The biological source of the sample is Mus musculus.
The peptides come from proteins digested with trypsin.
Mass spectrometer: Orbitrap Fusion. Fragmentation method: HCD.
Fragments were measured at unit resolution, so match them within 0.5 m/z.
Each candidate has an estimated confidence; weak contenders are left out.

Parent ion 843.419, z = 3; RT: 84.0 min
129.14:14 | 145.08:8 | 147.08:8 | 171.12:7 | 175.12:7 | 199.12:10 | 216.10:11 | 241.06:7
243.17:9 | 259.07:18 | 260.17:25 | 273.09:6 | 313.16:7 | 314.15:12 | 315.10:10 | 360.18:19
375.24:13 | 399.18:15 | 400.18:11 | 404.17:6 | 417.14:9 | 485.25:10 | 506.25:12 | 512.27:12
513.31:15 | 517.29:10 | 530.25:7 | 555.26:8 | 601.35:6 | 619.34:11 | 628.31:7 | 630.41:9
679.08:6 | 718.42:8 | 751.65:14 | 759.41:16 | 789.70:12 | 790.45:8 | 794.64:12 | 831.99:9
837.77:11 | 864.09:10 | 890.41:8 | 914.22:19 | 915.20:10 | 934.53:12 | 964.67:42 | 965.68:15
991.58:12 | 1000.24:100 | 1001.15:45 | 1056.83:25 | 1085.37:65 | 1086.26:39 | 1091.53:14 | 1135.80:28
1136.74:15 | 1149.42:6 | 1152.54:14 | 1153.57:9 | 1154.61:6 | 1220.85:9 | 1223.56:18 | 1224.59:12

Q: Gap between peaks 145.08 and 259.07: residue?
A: Delta = 113.99; match: asparagine (N) (residue mass 114.04).

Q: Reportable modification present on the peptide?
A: Modifications to report: none.

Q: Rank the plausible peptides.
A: {"SGNTGIATTFINKACDESVLMDLK": "near certain, 99%"}

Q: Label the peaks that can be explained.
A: 129.14 -> y1-H2O, 145.08 -> b2, 147.08 -> y1, 241.06 -> b3-H2O, 243.17 -> y2-NH3, 259.07 -> b3, 260.17 -> y2, 360.18 -> b4, 375.24 -> y3, 399.18 -> b5-H2O, 417.14 -> b5, 506.25 -> y4, 512.27 -> b6-H2O, 513.31 -> b6-NH3, 530.25 -> b6, 619.34 -> y5, 718.42 -> y6, 837.77 -> parent-H2O^3, 914.22 -> y16^2, 934.53 -> y8, 964.67 -> y17^2, 1000.24 -> y18^2, 1056.83 -> y19^2, 1085.37 -> y20^2, 1135.80 -> y21^2, 1152.54 -> y10, 1153.57 -> y10 iso1, 1223.56 -> y11, 1224.59 -> y11 iso1